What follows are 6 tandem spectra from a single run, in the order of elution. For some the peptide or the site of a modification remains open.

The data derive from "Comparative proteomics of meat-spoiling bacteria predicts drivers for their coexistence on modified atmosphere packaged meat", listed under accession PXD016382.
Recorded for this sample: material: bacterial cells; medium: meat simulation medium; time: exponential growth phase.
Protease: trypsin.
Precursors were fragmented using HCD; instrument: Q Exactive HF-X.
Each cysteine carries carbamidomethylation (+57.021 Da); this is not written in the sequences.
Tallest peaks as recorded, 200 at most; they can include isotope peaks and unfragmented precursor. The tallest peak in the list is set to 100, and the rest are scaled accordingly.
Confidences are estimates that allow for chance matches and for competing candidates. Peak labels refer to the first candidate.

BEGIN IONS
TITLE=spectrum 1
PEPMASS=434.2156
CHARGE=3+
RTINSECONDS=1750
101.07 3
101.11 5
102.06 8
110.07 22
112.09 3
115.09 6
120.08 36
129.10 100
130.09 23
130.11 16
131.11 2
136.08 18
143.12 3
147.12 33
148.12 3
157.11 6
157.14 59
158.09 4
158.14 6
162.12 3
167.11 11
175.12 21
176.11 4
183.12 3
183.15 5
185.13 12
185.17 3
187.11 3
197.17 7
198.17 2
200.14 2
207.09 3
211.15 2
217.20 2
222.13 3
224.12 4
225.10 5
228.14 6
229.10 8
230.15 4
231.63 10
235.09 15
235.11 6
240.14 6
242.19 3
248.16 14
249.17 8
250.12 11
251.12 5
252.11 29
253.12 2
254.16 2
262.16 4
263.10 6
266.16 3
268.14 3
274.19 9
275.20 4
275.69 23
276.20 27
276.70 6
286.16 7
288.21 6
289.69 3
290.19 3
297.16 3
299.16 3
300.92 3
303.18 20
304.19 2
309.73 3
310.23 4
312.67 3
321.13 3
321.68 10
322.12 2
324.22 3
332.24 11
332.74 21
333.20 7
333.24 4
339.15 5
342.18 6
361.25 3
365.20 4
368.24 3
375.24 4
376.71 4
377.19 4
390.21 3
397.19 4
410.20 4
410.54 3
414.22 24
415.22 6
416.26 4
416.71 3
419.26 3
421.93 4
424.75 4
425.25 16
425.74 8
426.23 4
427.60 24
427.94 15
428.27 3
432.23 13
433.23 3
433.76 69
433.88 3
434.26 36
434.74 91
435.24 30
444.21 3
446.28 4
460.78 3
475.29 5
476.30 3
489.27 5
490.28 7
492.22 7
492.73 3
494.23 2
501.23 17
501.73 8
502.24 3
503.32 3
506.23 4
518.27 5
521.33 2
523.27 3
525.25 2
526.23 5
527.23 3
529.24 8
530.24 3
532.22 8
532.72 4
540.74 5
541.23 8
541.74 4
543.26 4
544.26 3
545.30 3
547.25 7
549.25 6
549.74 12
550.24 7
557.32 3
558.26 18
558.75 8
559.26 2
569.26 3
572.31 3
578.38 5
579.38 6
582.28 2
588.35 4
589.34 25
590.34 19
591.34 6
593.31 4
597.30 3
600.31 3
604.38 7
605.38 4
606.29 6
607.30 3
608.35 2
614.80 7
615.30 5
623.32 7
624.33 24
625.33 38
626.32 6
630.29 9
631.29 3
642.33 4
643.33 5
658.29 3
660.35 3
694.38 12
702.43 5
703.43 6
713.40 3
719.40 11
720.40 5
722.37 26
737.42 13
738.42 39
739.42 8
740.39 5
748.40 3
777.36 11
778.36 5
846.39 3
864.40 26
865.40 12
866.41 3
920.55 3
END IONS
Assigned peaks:
imm(F) 120.08
b8 864.40
y1 175.12
b8 13C 865.40
b7 777.36
imm(E) 102.06
y1-H2O 157.11
b2 235.11
y2 288.21
b7 13C 778.36
y1-NH3 158.09
b9++ 506.23
y5 593.31
imm(R-NH3) 112.09
y5++ 297.16
b8-H2O 846.39
Leading candidate: FSEDARASM[+15.9949]LR via the M+2 peak (low, 50%) / none of these (low, 50%)

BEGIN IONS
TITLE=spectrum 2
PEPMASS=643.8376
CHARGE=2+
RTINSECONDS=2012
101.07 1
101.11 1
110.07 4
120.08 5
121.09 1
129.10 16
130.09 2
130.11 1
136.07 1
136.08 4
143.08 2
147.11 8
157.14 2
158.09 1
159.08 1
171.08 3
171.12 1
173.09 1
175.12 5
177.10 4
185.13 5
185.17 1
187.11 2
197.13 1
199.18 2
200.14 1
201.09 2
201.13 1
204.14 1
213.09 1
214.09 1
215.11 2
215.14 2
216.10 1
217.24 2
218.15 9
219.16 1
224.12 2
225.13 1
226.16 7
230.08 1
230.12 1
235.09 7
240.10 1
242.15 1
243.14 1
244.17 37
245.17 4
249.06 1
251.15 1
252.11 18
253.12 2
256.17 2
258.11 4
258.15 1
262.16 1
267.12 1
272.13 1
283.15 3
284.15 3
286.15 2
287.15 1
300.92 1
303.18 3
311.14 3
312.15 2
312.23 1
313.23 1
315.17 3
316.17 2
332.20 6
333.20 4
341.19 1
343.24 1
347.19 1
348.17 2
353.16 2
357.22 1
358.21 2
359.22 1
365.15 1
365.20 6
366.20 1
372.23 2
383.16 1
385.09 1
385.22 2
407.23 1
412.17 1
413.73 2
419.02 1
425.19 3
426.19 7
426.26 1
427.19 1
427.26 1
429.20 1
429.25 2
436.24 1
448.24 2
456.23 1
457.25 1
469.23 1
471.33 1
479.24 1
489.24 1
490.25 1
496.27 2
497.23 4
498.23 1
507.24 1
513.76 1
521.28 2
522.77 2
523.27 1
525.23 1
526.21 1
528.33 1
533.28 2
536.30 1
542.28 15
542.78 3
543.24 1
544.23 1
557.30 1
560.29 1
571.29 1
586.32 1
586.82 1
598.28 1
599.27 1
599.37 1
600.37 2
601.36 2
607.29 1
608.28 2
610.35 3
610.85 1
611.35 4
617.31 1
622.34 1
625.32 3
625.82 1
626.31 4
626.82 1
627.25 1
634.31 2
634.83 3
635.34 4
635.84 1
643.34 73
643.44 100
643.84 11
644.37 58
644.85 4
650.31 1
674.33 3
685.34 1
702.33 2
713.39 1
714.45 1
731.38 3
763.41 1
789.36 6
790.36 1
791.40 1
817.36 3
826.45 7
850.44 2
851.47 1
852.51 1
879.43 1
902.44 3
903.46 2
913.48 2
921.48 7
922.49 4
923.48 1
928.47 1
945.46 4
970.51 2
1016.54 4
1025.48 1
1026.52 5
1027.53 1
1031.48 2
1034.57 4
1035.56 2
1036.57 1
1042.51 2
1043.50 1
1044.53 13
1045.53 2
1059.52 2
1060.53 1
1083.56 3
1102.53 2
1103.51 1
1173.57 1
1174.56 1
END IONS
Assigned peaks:
y5-H2O 542.28
y7 789.36
y1 175.12
b2 185.13
y8 902.44
y6 674.33
b4 385.22
y10 1102.53
a2 157.14
b3 256.17
y9 1031.48
y11 1173.57
y7 13C 790.36
y1-NH3 158.09
y4 489.24
a4 357.22
y9-H2O++ 507.24
y5 560.29
Leading candidate: IAAEIDNAENAR (medium, 80%) / none of these (very low, 20%)
Probable co-eluting peptide: NHIASIENYPK/2 at m/z 643.33, with y1 147.11, y2 244.17, b2 252.11, b3 365.20, y3 407.23, b4 436.24, y4 521.28, b5 523.27, y6 763.41, y7 850.44, y8 921.48, y9 1034.57, b9 1042.51

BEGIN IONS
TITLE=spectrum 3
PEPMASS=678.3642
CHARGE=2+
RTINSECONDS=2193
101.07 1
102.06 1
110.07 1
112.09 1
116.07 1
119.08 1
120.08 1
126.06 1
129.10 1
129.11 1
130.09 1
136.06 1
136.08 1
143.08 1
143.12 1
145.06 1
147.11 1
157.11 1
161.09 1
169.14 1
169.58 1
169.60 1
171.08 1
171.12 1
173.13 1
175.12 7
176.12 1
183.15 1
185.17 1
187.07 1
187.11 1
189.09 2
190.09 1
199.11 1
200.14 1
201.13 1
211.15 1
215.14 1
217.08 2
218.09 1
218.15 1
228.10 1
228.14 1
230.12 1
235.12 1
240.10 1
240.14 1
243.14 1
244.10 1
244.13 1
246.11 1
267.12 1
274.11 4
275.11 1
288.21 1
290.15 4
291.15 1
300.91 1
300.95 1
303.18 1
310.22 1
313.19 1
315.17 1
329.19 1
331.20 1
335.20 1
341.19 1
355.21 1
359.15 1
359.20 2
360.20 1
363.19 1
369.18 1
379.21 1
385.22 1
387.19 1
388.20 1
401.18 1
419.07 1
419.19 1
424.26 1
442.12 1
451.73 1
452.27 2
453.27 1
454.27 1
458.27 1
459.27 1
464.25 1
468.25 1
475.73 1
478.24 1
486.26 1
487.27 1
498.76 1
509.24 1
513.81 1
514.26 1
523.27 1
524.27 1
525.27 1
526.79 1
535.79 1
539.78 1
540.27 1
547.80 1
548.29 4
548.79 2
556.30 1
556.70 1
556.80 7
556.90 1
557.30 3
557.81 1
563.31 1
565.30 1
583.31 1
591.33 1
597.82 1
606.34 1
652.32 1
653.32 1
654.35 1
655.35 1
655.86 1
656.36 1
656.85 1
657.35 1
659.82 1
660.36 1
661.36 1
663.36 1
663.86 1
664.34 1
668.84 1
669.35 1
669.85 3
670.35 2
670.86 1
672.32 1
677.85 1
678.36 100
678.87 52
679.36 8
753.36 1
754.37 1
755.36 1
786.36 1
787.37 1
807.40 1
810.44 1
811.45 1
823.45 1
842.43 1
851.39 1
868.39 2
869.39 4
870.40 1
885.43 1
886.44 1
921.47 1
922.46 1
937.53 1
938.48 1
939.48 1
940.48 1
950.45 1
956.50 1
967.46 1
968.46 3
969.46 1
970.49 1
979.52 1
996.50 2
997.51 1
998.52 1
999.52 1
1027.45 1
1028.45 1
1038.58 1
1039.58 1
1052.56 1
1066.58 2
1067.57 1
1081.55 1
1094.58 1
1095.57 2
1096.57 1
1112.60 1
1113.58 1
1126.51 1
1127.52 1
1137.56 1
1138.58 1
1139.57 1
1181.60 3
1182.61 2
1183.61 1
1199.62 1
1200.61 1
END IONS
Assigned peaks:
precursor++ 678.36
precursor++ 13C 678.87
precursor++ 13C2 679.36
y1 175.12
y9++ 556.80
y9-NH3++ 548.29
y2 290.15
y9++ 13C 557.30
precursor-NH3++ 669.85
b11 1181.60
y9-NH3++ 13C 548.79
b11 13C 1182.61
b10 1066.58
y9-NH3 1095.57
precursor-NH3++ 13C 670.35
precursor-H2O++ 669.35
y7-NH3 885.43
internal PI 211.15
internal PI-CO 183.15
b3 244.13
b4 341.19
y9 1112.60
y9-NH3 13C 1096.57
y6-NH3 786.36
y10++ 606.34
y7-NH3 13C 886.44
imm(E) 102.06
imm(R-NH3) 112.09
a10 1038.58
a4 313.19
y7++ 451.73
y3 419.19
internal VPI 310.22
b5 454.27
y9-H2O 1094.58
b2 145.06
b11 13C2 1183.61
y1 13C 176.12
y6-NH3 13C 787.37
b9 937.53
a10 13C 1039.58
y9-H2O++ 547.80
imm(R) 129.11
precursor-NH3++ 13C2 670.86
y9++ 13C2 557.81
y1-H2O 157.11
y5-NH3 672.32
y2 13C 291.15
internal PIVN 424.26
y10-NH3++ 597.82
y3-H2O 401.18
Leading candidate: SGVPIVNNREDR (high, 99%)
Modified residues: none
Source protein: Inosine-5'-monophosphate dehydrogenase (guaB, A0A1D2KFH5)
Taxon: Brochothrix thermosphacta

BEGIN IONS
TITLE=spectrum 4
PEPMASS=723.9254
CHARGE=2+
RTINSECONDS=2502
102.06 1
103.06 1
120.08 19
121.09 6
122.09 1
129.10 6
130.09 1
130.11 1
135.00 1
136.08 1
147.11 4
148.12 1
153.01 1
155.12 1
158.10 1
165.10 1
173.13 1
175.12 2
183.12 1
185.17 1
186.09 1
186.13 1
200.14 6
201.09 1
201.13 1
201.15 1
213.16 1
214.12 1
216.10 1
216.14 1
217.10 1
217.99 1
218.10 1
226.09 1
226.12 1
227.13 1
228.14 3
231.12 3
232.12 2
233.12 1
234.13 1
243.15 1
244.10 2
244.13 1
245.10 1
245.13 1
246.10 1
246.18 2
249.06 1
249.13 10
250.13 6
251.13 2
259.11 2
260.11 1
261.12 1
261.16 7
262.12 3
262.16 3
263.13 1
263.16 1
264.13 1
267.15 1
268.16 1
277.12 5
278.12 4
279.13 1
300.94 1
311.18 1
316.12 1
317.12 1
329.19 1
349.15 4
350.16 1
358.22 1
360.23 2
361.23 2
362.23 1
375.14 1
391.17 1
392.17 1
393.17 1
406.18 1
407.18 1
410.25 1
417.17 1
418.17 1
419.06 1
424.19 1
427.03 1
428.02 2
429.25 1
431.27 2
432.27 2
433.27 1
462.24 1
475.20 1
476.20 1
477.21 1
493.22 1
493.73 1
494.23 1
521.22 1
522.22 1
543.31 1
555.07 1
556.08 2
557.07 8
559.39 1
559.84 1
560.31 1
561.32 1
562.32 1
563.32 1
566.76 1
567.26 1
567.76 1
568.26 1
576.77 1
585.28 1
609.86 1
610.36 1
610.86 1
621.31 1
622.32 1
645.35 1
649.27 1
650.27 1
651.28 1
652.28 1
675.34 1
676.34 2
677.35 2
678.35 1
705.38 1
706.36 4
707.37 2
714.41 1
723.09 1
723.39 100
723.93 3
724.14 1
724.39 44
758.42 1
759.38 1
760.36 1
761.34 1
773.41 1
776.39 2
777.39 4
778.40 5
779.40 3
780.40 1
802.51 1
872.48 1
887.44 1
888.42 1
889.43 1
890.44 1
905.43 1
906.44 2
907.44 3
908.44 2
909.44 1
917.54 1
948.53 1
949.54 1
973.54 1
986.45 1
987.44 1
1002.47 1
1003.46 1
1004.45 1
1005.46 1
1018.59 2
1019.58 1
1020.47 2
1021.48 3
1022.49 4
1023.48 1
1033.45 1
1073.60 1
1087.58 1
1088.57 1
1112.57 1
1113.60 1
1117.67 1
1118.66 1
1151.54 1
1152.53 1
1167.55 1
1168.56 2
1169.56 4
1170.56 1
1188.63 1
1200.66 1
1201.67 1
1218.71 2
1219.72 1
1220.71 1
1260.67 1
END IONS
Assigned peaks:
a2 200.14
y1-H2O 129.10
y1 147.11
b2 228.14
y11 1218.71
y2 246.18
y9 1018.59
b3-H2O 311.18
y1-NH3 130.09
y11++ 609.86
y11++ 13C 610.36
y11 13C 1219.72
b3 329.19
y9 13C 1019.58
y10 1117.67
y1-H2O 13C 130.11
b4-H2O 410.25
y1 13C 148.12
b11 1200.66
y8 917.54
y5 559.39
y7 802.51
y11++ 13C2 610.86
a2 13C 201.15
y11 13C2 1220.71
b10 1087.58
b11 13C 1201.67
Leading candidate: NITVTDKDSLIVK via the M+1 peak (fairly high, 85%) / none of these (very low, 15%)
Modified residues: none
Source protein: XRE family transcriptional regulator (CNY62_06040, A0A1D2M0A2)
Taxon: Brochothrix thermosphacta

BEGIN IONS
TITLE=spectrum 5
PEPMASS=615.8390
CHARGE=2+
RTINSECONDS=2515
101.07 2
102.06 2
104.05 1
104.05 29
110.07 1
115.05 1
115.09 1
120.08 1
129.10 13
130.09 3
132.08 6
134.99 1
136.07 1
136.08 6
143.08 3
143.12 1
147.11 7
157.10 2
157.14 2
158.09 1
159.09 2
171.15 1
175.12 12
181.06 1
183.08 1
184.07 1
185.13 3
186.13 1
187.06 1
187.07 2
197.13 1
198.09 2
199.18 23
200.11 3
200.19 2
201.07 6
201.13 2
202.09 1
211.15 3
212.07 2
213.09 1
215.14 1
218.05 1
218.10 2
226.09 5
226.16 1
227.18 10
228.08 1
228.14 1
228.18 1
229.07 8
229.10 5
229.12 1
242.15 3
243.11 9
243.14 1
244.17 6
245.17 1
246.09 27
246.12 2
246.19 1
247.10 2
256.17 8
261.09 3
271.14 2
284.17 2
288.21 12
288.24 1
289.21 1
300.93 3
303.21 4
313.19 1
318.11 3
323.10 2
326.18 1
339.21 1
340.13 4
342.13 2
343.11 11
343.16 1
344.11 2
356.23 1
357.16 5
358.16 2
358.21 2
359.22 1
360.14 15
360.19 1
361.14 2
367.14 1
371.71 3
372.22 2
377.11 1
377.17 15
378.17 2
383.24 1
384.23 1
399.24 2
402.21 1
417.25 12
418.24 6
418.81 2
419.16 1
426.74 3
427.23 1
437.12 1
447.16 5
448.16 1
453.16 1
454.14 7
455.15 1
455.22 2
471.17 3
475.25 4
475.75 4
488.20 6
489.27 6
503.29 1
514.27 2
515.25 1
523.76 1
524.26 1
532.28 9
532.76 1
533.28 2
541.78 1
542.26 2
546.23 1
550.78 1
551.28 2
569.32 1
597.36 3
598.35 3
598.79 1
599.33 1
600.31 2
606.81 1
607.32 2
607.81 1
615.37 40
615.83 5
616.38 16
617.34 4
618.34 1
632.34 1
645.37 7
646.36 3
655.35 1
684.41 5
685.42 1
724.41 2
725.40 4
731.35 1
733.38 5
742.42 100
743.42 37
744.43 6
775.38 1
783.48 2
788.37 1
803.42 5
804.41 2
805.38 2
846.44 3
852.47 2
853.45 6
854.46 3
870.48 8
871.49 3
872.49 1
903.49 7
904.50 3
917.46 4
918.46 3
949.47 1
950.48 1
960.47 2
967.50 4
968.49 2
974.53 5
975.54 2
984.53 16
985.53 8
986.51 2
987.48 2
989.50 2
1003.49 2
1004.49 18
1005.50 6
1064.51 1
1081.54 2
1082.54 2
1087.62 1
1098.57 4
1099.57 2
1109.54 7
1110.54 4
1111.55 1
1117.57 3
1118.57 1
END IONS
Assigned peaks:
a2 199.18
y9 1004.49
y1-H2O 129.10
b2 227.18
y1 147.11
y9 13C 1005.50
y4 418.24
y5 489.27
y7 803.42
y3 303.21
y8 917.46
y8 13C 918.46
y1-NH3 130.09
y10 1117.57
a2 13C 200.19
imm(W) 159.09
y6-NH3 600.31
precursor-NH3++ 607.32
imm(Q) 101.07
y9-NH3 987.48
y10 13C 1118.57
y10-NH3++ 550.78
y2 246.19
y7++ 402.21
b2 13C 228.18
Leading candidate: ILSNWQAN[+0.9840]GVK (fairly high, 90%)
Modified residues: deamidation on N8
Source protein: DnaD domain protein (BTBSAS_210005, A0A1D2KD25)
Taxon: Brochothrix thermosphacta

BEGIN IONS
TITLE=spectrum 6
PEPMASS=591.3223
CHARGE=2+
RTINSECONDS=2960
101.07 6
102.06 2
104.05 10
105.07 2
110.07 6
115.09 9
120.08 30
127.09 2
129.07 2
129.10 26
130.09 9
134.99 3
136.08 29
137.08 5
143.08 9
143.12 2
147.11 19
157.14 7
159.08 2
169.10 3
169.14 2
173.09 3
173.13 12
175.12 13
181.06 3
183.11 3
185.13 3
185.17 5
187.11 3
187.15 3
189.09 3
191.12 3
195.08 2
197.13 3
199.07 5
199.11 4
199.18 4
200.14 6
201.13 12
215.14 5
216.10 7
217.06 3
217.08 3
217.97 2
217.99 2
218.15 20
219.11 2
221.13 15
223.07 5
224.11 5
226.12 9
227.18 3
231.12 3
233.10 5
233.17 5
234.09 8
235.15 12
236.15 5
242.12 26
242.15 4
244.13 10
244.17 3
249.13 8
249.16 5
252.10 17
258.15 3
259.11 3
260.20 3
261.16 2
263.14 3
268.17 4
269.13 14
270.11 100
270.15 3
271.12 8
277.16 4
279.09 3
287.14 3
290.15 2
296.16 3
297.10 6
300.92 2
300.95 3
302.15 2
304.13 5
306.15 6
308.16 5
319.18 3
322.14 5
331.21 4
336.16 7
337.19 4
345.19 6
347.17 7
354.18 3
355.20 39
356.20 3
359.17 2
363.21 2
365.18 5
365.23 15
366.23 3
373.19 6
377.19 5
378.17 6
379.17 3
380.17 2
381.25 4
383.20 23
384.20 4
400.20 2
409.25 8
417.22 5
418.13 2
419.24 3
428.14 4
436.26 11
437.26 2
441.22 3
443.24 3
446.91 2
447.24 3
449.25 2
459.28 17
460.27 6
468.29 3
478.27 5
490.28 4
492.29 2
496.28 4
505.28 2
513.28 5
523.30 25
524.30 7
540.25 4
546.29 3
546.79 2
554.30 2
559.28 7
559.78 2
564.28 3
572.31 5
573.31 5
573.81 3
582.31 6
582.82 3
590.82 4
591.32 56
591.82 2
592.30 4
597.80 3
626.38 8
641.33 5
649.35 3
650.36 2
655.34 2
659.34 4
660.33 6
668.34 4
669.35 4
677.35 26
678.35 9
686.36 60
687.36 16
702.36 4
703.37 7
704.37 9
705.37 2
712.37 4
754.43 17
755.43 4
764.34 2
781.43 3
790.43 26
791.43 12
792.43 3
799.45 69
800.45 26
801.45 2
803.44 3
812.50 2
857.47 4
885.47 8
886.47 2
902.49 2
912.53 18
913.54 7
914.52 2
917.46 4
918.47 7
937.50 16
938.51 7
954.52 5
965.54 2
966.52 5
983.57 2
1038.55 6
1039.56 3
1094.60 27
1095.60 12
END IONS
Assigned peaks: no assignments
Leading candidate: unidentified